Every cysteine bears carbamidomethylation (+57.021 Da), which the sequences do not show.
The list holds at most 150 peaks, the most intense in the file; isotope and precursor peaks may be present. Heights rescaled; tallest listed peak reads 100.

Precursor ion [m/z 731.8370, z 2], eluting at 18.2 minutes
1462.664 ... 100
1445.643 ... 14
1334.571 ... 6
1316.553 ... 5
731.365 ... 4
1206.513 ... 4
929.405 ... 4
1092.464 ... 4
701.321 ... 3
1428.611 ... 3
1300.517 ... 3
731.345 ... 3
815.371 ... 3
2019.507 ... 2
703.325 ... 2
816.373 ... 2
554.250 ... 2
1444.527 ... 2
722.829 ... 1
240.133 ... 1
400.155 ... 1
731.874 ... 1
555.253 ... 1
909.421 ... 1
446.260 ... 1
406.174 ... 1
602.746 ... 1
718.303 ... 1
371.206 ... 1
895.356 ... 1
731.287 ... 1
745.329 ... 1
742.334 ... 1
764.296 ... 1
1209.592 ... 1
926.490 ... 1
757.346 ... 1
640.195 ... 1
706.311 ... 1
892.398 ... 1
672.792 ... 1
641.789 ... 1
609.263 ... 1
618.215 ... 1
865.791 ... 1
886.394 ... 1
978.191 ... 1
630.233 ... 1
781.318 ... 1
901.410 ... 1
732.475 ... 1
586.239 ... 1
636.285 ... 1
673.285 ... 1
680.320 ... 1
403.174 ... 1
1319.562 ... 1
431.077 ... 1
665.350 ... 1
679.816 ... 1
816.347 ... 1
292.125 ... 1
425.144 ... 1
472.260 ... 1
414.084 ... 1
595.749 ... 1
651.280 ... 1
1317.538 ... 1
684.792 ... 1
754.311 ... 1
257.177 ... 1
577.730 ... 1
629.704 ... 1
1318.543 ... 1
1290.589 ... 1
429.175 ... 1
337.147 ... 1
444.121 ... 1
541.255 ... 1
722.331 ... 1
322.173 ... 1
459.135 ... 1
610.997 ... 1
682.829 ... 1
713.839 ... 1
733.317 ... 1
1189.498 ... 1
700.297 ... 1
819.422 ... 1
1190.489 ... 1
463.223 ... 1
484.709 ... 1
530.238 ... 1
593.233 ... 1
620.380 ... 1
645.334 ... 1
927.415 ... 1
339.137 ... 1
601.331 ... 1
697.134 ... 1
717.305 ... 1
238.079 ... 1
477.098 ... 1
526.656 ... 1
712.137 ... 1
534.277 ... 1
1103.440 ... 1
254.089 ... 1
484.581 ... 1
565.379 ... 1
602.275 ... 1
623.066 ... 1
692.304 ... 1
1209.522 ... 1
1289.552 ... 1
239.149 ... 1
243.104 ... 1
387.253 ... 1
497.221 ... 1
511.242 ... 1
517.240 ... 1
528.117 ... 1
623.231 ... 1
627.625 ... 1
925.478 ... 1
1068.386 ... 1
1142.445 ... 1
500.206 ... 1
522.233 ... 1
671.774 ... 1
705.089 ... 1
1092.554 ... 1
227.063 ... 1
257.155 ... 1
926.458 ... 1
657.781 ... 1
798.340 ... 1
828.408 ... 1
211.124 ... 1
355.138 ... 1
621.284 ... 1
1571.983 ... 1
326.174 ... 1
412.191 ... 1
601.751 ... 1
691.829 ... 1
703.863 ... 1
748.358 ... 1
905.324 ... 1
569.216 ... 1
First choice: KQNYNNFTYDR, probability 99%
Modifications: none
Elemental formula: C64H91N19O21
Calculated monoisotopic mass: 1461.6637 Da
Precursor error: -2.9 ppm
Explained intensity: 59%
Backbone bonds with an ion: 7 of 10
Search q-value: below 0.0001
Annotated peaks:
* 239.149 = b2-H2O
* 240.133 = b2-NH3
* 257.155 = b2
* 371.206 = b3
* 497.221 = b8-NH3²⁺
* 517.240 = b4-NH3
* 554.250 = y4
* 555.253 = y4 isotope
* 701.321 = y5
* 722.829 = prec-H2O²⁺
* 745.329 = b6-NH3
* 798.340 = y6-NH3
* 815.371 = y6
* 816.373 = y6 isotope
* 892.398 = b7-NH3
* 909.421 = b7
* 929.405 = y7
* 1092.464 = y8
* 1189.498 = y9-NH3
* 1206.513 = y9
* 1316.553 = y10-H2O
* 1317.538 = y10-NH3
* 1318.543 = y10-NH3 isotope
* 1334.571 = y10
* 1462.664 = prec

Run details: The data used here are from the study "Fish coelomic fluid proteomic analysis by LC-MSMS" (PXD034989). Proteolytic enzyme: trypsin. These spectra were measured on timsTOF Pro.